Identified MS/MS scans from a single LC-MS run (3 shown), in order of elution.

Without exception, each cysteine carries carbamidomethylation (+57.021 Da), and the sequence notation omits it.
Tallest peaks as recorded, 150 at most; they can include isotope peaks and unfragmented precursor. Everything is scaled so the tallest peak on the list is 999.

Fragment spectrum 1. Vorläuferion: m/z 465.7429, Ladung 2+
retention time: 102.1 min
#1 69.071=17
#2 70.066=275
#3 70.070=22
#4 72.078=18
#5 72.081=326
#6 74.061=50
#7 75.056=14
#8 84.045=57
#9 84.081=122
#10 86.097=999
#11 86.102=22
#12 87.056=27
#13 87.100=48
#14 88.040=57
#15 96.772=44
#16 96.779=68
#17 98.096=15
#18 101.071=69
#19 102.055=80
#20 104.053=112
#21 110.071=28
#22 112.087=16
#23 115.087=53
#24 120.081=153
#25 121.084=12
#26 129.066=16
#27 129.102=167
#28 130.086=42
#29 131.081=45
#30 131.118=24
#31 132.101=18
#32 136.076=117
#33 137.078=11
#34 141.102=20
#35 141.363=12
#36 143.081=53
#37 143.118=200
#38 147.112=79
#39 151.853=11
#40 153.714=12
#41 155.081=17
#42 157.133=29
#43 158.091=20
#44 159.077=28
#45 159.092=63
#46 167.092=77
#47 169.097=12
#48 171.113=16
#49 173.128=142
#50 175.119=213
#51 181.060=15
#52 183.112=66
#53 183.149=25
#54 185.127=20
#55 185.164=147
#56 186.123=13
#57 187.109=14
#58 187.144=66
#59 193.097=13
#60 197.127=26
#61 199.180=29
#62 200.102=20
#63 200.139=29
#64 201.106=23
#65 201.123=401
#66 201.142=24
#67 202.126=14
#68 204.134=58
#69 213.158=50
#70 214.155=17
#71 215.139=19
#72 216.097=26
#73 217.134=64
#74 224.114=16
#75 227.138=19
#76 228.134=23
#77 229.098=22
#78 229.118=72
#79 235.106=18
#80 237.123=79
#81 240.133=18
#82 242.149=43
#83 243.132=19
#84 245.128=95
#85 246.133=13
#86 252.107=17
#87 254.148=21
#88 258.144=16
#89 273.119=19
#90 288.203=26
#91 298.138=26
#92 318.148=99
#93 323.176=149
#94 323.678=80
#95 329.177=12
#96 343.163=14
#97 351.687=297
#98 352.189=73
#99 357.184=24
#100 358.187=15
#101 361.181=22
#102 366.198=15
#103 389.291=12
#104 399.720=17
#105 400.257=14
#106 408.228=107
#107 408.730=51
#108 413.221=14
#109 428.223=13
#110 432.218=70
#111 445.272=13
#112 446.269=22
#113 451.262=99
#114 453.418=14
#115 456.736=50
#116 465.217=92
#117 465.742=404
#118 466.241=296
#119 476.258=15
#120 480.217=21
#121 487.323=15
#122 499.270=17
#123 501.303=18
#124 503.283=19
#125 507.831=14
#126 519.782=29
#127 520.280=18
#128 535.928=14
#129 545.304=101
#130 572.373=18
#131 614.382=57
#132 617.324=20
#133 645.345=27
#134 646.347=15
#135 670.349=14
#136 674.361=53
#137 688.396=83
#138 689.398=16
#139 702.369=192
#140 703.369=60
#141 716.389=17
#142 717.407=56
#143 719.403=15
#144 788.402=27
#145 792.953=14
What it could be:
- AAGWLAGER | secure
Modifications: none; Precursor error: -0.7 ppm; Order not shown by the fragments: G7-E8
Fragment annotation:
84.045 immonium E-H2O
86.097 immonium L/I
87.100 immonium L/I M+1
102.055 immonium E
112.087 immonium R-NH3
115.087 a2
143.081 b2
158.091 y1-NH3
159.092 immonium W
175.119 y1
200.102 b3
242.149 int LAG
357.184 y6-H2O²⁺
361.181 y3
366.198 y6²⁺
432.218 y4
456.736 p-H2O²⁺
465.742 p²⁺
466.241 p²⁺ M+1
499.270 b5
545.304 y5
788.402 y7

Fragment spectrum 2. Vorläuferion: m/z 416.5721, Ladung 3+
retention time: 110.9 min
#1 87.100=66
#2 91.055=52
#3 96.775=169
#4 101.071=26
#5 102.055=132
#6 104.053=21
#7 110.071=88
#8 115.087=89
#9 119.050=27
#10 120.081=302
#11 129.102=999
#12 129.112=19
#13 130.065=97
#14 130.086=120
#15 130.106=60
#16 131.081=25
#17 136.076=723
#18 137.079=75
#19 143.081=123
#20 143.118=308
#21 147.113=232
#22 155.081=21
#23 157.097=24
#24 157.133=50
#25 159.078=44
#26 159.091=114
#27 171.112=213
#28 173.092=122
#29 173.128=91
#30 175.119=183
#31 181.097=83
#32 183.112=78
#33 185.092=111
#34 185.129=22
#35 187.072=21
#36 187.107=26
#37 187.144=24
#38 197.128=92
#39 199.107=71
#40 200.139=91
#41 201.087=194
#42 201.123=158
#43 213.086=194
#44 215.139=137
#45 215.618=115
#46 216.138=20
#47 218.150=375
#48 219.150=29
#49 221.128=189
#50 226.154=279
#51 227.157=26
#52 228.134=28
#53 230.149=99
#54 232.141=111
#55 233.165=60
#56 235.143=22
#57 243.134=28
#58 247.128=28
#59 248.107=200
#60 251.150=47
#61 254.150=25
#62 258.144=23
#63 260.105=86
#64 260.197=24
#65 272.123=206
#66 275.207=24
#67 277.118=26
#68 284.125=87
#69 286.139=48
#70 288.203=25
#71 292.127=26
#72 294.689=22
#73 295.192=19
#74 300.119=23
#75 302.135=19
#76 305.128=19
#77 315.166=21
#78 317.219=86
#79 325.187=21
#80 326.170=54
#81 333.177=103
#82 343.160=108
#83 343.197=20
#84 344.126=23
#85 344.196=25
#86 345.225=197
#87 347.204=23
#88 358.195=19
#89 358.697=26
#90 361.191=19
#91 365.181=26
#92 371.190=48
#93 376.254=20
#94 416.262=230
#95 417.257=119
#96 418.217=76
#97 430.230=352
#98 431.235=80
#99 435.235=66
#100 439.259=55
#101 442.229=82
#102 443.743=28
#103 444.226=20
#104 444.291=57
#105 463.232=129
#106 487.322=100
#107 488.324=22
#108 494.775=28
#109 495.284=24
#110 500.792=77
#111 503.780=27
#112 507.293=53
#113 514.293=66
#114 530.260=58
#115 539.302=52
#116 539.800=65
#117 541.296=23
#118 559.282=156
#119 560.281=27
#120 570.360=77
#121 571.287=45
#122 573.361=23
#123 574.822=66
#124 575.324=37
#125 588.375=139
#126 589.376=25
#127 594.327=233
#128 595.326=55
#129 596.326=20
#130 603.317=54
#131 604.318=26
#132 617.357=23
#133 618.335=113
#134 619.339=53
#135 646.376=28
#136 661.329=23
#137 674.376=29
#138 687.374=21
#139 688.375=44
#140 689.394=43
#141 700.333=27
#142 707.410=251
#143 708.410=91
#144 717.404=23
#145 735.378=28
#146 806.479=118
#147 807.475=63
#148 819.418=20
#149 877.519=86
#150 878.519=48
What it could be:
- VAAEAVLSMTKK | secure
Modifications: none; Precursor error: -0.8 ppm; Order not shown by the fragments: none
Fragment annotation:
102.055 immonium E
104.053 immonium M
129.102 y1-H2O
130.086 y1-NH3
143.118 a2
147.113 y1
171.112 b2
254.150 y4²⁺
275.207 y2
343.197 a4
371.190 b4
376.254 y3
439.259 y8²⁺
442.229 b5
494.775 y9-H2O²⁺
503.780 y9²⁺
507.293 y4
539.302 y10²⁺
539.800 y10²⁺ M+1
541.296 b6
574.822 y11²⁺
575.324 y11²⁺ M+1
594.327 y5
595.326 y5 M+1
596.326 y5 M+2
689.394 y6-H2O
707.410 y6
708.410 y6 M+1
806.479 y7
807.475 y7 M+1
877.519 y8
878.519 y8 M+1

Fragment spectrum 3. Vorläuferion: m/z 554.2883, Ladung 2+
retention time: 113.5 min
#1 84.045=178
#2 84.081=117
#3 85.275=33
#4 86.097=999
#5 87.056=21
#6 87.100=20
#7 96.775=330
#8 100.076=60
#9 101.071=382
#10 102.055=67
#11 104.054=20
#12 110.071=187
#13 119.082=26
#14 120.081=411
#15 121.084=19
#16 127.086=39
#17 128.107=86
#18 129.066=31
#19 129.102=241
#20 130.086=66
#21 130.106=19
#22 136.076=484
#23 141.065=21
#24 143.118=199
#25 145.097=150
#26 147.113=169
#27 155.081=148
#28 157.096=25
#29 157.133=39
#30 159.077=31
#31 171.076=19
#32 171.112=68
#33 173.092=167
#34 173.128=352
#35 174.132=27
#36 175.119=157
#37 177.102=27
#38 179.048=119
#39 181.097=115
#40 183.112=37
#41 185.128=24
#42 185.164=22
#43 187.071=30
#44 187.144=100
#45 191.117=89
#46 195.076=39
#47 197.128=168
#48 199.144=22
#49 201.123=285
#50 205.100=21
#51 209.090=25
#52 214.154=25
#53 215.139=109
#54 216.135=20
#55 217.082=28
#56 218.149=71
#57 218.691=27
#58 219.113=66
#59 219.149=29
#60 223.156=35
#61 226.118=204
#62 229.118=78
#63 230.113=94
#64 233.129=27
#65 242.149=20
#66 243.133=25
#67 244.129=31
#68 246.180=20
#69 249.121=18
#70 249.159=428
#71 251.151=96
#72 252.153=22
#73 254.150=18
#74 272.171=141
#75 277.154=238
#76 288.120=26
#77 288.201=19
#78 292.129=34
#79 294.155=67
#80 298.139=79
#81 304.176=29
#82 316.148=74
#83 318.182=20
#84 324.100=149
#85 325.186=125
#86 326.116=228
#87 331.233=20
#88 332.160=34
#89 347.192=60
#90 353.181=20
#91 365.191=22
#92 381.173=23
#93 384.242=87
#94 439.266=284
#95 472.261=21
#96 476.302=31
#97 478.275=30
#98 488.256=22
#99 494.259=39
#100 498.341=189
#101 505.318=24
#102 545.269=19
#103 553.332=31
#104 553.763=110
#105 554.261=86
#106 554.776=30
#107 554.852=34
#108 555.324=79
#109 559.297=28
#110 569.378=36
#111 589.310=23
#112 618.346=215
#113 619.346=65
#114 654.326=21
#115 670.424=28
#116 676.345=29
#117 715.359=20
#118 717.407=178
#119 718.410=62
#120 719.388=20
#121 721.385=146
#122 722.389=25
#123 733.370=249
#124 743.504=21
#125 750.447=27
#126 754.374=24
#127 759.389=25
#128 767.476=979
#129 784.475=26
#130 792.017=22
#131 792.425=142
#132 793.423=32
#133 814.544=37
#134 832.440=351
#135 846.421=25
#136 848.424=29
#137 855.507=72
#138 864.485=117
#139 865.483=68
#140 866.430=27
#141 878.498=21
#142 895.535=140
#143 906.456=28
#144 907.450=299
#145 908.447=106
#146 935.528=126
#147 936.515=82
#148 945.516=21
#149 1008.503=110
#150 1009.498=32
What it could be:
- VTDAGGLFAEK | secure
Modifications: none; Precursor error: +1.1 ppm; Order not shown by the fragments: A9-E10
Fragment annotation:
84.045 immonium E-H2O
84.081 immonium K-NH3
86.097 immonium L/I
87.100 immonium L/I M+1
102.055 immonium E
120.081 immonium F
121.084 immonium F M+1
129.102 y1-H2O
130.086 y1-NH3
130.106 y1-H2O M+1
147.113 y1
173.128 a2
174.132 a2 M+1
183.112 b2-H2O
201.123 b2
288.120 int TDA
298.139 b3-H2O
304.176 y5²⁺
316.148 b3
318.182 int GLF
347.192 y3
494.259 y4
721.385 y7
722.389 y7 M+1
792.425 y8
793.423 y8 M+1
907.450 y9
908.447 y9 M+1
1008.503 y10
1009.498 y10 M+1

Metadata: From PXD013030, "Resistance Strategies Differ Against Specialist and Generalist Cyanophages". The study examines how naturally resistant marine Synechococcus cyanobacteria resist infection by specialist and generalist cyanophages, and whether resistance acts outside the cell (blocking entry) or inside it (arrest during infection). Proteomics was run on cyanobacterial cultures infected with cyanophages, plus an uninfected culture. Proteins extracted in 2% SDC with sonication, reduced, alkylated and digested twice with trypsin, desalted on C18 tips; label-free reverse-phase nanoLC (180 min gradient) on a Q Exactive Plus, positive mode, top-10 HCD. The sample: organism: Synechococcus; treatment: cyanophage infection. Cleaved with trypsin. Tandem mass spectra were obtained by HCD.